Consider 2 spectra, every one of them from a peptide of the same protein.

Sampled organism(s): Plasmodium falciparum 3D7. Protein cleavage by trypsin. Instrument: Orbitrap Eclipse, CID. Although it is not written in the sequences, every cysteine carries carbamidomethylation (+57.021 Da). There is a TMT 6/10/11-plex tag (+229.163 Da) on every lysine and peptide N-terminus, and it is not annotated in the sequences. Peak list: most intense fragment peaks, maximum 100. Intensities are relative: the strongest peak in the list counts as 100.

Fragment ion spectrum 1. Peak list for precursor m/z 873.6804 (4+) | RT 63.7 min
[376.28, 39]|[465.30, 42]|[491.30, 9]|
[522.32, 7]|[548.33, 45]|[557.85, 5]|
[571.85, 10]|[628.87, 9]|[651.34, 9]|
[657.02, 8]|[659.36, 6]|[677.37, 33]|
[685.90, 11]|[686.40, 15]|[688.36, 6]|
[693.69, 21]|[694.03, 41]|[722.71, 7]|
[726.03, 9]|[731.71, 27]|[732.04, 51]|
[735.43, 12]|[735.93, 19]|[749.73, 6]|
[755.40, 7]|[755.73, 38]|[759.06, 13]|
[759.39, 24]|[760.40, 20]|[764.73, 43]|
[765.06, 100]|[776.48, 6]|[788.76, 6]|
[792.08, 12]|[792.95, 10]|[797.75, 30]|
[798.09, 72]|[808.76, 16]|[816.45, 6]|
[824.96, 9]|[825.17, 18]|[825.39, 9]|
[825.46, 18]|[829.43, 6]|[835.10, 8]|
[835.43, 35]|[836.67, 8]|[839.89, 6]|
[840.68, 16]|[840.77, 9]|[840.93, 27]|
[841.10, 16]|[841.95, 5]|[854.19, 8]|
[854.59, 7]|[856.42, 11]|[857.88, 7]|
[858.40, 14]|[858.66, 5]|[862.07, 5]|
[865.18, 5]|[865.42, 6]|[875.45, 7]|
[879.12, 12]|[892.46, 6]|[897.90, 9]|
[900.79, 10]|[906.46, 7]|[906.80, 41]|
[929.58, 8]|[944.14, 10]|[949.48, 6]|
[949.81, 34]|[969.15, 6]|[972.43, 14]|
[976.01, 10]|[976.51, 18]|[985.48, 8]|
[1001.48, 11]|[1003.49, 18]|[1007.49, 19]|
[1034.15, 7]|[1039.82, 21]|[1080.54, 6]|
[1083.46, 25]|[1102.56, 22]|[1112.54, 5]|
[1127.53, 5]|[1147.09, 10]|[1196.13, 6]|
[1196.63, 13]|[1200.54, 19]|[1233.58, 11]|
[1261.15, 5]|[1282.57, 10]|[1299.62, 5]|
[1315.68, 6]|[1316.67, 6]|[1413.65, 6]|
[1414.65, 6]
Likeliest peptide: KINDNVNNVNDDHQNVVENT(+79.97)EGDK
Confidence: 99%
Lower-ranked matches: none in contention
Annotation:
- 376.28: y1
- 465.30: b4²⁺
- 491.30: y2
- 522.32: b5²⁺
- 548.33: y3
- 571.85: b6²⁺
- 628.87: b7²⁺
- 659.36: y4-H2O
- 677.37: y4
- 685.90: b8²⁺
- 686.40: b8²⁺ 13C
- 693.69: b14³⁺
- 694.03: b14³⁺ 13C
- 731.71: b15³⁺
- 732.04: b15³⁺ 13C
- 735.43: b9²⁺
- 735.93: b9²⁺ 13C
- 760.40: y5-H3PO4
- 764.73: b16³⁺
- 765.06: b16³⁺ 13C
- 797.75: b17³⁺
- 798.09: b17³⁺ 13C
- 839.89: y12²⁺
- 840.77: b18³⁺
- 841.10: b18³⁺ 13C
- 929.58: b4
- 972.43: y6
- 976.01: b13²⁺
- 976.51: b13²⁺ 13C
- 1003.49: y7-H3PO4
- 1083.46: y7-H2O
- 1102.56: y8-H3PO4
- 1196.13: b17²⁺
- 1196.63: b17²⁺ 13C
- 1200.54: y8
- 1282.57: y9-NH3
- 1299.62: y9
- 1315.68: y10-H3PO4
- 1413.65: y10
- 1414.65: y10 13C

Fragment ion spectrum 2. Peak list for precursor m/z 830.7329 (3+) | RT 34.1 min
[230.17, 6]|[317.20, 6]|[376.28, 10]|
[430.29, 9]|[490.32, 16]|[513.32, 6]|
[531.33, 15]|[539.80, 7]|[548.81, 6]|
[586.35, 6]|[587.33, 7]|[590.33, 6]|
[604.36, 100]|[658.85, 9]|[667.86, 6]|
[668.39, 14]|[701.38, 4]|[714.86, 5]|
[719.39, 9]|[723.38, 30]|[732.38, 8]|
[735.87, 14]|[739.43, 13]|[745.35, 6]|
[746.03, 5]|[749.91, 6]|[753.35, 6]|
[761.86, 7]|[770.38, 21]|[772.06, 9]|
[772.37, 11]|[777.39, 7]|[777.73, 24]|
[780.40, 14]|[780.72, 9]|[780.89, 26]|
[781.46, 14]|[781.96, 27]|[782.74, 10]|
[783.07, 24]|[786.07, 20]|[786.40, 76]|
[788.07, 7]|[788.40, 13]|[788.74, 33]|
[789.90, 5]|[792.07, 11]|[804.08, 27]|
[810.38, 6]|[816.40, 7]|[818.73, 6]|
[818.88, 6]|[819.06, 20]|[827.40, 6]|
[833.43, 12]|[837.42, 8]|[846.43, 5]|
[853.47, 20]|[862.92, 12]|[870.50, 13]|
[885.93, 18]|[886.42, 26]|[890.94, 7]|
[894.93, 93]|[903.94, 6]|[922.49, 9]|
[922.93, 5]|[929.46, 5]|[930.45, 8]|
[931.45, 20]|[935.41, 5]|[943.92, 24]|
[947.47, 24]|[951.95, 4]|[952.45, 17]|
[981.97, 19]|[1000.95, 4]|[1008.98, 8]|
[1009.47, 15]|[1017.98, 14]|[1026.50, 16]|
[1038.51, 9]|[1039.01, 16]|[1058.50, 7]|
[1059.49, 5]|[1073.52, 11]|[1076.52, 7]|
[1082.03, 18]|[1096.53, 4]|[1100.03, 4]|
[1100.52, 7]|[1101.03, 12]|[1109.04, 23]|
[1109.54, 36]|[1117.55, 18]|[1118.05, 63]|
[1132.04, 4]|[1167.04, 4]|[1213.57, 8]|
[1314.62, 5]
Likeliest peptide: SLTHANS(+79.97)RTHENNDNNK
Confidence: 95%
Lower-ranked matches: none in contention
Annotation:
- 230.17: cleaved tag
- 317.20: b1
- 376.28: y1
- 430.29: b2
- 490.32: y2
- 513.32: b3-H2O
- 531.33: b3
- 539.80: b8-H3PO4²⁺
- 586.35: y3-H2O
- 587.33: y3-NH3
- 590.33: b9-H3PO4²⁺
- 604.36: y3
- 658.85: b10-H3PO4²⁺
- 668.39: b4
- 701.38: y4-H2O
- 719.39: y4
- 723.38: b11-H3PO4²⁺
- 735.87: y10²⁺
- 739.43: b5
- 770.38: y11-H3PO4²⁺
- 772.37: b11²⁺
- 780.40: b12-H3PO4²⁺
- 816.40: y5-NH3
- 827.40: y12-H3PO4²⁺
- 833.43: y5
- 837.42: b13-H3PO4²⁺
- 853.47: b6
- 862.92: y13-H3PO4²⁺
- 894.93: b14-H3PO4²⁺
- 922.49: b7-H3PO4
- 929.46: y6-H2O
- 930.45: y6-NH3
- 931.45: y14-H3PO4²⁺
- 935.41: b14-NH3²⁺
- 943.92: b14²⁺
- 947.47: y6
- 951.95: b15-H3PO4²⁺
- 981.97: y15-H3PO4²⁺
- 1000.95: b15²⁺
- 1008.98: b16-H3PO4²⁺
- 1009.47: b16-H3PO4²⁺ 13C
- 1038.51: y16-H3PO4²⁺
- 1039.01: y16-H3PO4²⁺ 13C
- 1058.50: y7-H2O
- 1059.49: y7-NH3
- 1076.52: y7
- 1213.57: y8
- 1314.62: y9

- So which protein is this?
  Protein CINCH (PF3D7_0407800, Q9U0K8).